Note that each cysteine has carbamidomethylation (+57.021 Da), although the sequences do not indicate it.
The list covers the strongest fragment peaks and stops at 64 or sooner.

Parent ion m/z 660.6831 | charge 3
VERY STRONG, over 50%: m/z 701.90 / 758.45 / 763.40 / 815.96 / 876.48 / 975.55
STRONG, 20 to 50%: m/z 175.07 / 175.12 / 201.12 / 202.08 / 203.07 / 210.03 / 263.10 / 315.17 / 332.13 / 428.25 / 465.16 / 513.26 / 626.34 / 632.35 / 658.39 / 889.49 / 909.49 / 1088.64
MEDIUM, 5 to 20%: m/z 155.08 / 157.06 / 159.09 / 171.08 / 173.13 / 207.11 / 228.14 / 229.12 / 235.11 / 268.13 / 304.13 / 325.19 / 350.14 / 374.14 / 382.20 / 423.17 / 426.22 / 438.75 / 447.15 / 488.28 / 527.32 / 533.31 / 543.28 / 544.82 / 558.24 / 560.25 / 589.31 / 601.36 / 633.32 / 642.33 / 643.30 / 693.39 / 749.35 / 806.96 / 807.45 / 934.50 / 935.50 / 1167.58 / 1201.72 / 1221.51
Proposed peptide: N(deam)SFN(deam)ISNLLVLHLSHNR
Confidence in the match: 98%
PTMs: deamidation on N1 and deamidation on N4
Chemical formula: C87H138N26O27
Monoisotopic mass: 1979.0225 Da
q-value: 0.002
From protein: Prolargin (PRELP, P51888)
Location: 286-302
Protein's organism: Homo sapiens
Neutral mass: 1979.027 Da
Fragment matches:
y1 +R 175.12
y3 +HN 426.22
y4 +S 513.26
y5 +L 626.34
y6 +H 763.40
y6²⁺ 382.20
y7 +L 876.48
y7²⁺ 438.75
y8 +V 975.55
y8²⁺ 488.28
y9 +L 1088.64
y9²⁺ 544.82
y10 +L 1201.72
y10²⁺ 601.36
y11²⁺ +N 658.39
y12²⁺ +S 701.90
y13²⁺ +I 758.45
y14²⁺ +N(deam) 815.96
y15²⁺ +F 889.49
b2 +N(deam)S 203.07
b3 +F 350.14
b4 +N(deam) 465.16
y12-NH3²⁺ 693.39
y14-H2O²⁺ 806.96
y14-NH3²⁺ 807.45
b3-H2O 332.13
b4-H2O 447.15
a2 175.07
int IS-CO 173.13
int IS 201.12
int SN 202.08
int SF-CO 207.11
int NL 228.14
int N(deam)I 229.12
int SF 235.11
int FN(deam) 263.10
int ISN 315.17
int ISNL 428.25

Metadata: The specimen is from Homo sapiens. Conditions of this sample: material: decellularized lung tissue. Protease: trypsin. Acquisition details: instrument Orbitrap Fusion Lumos, fragmentation HCD.